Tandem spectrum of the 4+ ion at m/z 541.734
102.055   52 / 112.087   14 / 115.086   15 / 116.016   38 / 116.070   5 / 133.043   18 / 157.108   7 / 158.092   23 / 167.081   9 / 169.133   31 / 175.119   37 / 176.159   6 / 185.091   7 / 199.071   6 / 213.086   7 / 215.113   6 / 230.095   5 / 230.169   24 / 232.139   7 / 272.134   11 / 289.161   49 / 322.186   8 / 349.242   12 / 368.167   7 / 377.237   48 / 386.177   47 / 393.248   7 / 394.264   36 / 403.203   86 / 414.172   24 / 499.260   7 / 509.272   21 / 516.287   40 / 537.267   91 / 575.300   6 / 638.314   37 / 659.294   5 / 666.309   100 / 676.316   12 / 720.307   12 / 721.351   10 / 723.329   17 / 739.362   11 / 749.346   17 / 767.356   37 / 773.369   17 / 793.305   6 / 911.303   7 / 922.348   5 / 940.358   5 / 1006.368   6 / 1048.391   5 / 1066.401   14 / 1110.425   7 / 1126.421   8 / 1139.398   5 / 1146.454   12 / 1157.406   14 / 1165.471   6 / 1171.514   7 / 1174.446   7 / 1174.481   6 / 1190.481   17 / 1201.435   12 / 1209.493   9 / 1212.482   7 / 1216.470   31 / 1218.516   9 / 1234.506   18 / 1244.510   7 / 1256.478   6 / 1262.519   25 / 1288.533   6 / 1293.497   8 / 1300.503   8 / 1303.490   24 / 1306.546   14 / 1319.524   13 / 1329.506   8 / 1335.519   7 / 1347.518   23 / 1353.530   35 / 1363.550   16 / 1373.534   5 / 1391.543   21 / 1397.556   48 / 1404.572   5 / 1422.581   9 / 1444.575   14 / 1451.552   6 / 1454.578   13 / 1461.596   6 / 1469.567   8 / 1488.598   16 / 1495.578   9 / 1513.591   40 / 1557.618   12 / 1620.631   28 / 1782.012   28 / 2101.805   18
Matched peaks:
imm. E: 102.055
imm. R-NH3: 112.087
imm. C(cam): 133.043
y1-H2O: 157.108
y1-NH3: 158.092
y1: 175.119
y2-NH3: 215.113
whole tag: 230.169
y2: 232.139
y3-NH3: 272.134
y3: 289.161
a1: 349.242
b1: 377.237
y4-NH3: 386.177
y4: 403.203
y5-NH3: 499.260
a2: 509.272
y5: 516.287
b2: 537.267
a3: 638.314
y6-NH3: 659.294
b3: 666.309
y6: 676.316
a4: 739.362
b4-H2O: 749.346
b4: 767.356
y7: 773.369
y8-H2O: 922.348
y8: 940.358
y10: 1201.435
y11: 1300.503
a9: 1363.550
b9-H2O: 1373.534
b9: 1391.543
y12: 1397.556
b10: 1488.598
Best hit: [TMT6plex]-FC[Carbamidomethyl]ETPVC[Carbamidomethyl]TEPC[Carbamidomethyl]LNGGR with a calcium ion in place of two protons (+37.947 Da); the site is not settled
Match confidence: strong
Runners-up: none
Protein match: EGF-like domain-containing protein (NEMVEDRAFT_v1g24372, A7SBY7)
Location: 90-105
Species: Nematostella vectensis
Observed mass: 2162.907 Da

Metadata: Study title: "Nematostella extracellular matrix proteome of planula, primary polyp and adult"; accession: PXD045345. The sample was obtained from Nematostella vectensis. Experimental condition: material: decellularized mesoglea (extracellular matrix). The peptides result from digestion with trypsin. The data come from Q Exactive.